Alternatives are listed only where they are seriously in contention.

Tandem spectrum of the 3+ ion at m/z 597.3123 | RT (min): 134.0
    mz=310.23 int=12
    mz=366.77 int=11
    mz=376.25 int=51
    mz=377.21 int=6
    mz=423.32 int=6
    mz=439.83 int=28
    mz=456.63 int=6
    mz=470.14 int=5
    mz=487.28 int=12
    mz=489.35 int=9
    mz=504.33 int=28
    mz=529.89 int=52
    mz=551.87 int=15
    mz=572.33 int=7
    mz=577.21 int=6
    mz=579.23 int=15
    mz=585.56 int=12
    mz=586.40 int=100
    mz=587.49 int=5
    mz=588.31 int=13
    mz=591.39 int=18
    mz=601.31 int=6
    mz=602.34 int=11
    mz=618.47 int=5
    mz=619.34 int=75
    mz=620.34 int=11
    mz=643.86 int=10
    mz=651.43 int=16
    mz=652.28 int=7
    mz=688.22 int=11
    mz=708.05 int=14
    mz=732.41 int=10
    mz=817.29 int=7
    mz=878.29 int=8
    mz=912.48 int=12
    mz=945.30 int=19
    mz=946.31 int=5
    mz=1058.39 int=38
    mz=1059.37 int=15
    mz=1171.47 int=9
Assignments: 376.25 (y1 +K(tmt)), 504.33 (y2 +Q), 619.34 (y3 +D), 310.23 (y3^2+), 732.41 (y4 +I), 366.77 (y4^2+), 423.32 (y5^2+ +L), 551.87 (y7^2+ +EQ), 688.22 (b6), 817.29 (b7 +E), 945.30 (b8 +Q), 1058.39 (b9 +L), 529.89 (b9^2+), 1171.47 (b10 +I), 586.40 (b10^2+), 643.86 (b11^2+ +D), 708.05 (b12^2+ +Q), 601.31 (y3-18), 602.34 (y3-17), 577.21 (b10-18^2+), 487.28 (y6^2+ or y2-17), 591.39 (p-18^3+), 377.21 (y1 13C), 620.34 (y3 13C), 946.31 (b8 13C), 1059.37 (b9 13C)
Likeliest peptide: MEAENLEQLIDQK(tmt) - confident
PTMs: a TMT 6/10/11-plex tag on K13
Chemical formula: C73[13C]4H129N18[15N]O27S
Calculated monoisotopic mass: 1788.9131 Da
Precursor mass error: +1.1 ppm
Intensity explained: 79%
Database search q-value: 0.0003
Source protein: Laminin subunit gamma-1 (LAMC1, P11047)
Position in protein: 1291-1303
Neutral mass: 1788.915 Da
Stretches of unproven order: M1-L6

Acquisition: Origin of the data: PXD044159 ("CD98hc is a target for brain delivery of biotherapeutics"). The biological material was derived from Homo sapiens. The protease here was trypsin. Note that the data were acquired on Orbitrap Fusion with CID fragmentation. Fragment m/z values are accurate only to about 0.5.